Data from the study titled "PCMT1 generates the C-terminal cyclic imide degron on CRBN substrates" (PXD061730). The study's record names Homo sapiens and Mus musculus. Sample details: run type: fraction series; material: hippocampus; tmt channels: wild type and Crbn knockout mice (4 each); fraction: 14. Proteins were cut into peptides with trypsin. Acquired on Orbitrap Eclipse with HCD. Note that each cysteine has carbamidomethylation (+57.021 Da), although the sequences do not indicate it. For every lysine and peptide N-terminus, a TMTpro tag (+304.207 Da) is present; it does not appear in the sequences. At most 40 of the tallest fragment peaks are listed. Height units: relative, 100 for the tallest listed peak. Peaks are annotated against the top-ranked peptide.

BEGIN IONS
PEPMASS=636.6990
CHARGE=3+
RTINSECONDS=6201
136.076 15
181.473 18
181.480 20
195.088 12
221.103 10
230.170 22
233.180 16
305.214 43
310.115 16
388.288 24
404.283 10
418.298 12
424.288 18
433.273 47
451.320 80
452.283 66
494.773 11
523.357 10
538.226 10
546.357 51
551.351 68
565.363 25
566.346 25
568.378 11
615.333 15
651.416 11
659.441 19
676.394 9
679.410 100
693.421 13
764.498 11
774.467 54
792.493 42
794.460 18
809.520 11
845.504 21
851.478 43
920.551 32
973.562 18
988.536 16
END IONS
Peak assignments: y1 +K 451.320; y2 +D 566.346; y4 +DI 794.460; y5 +G 851.478; y6 +H 988.536; y6^2 494.773; b1 +F 452.283; b2 +V 551.351; b3 +Q 679.410; b4 +L 792.493; b5 +Q 920.551; b8^2 +HGD 615.333; a1 424.288; a2 523.357; a3 651.416; a4 764.498; internal HG 195.088; internal HGD 310.115; tag ion 305.214
Proposed peptide: FVQLQHGDIDK - firm, 99%
PTMs: only the fixed ones
Chemical formula: C74[13C]14H140N18[15N]4O24
Precursor error: -0.5 ppm
Intensity explained: 59%
Another precursor seems to contribute: QLLDAQLQQNK, charge 3, m/z 636.38; its peaks: b2 546.357; y2 565.363; b3 659.441; y3 693.421; b4 774.467; b5 845.504; b6 973.562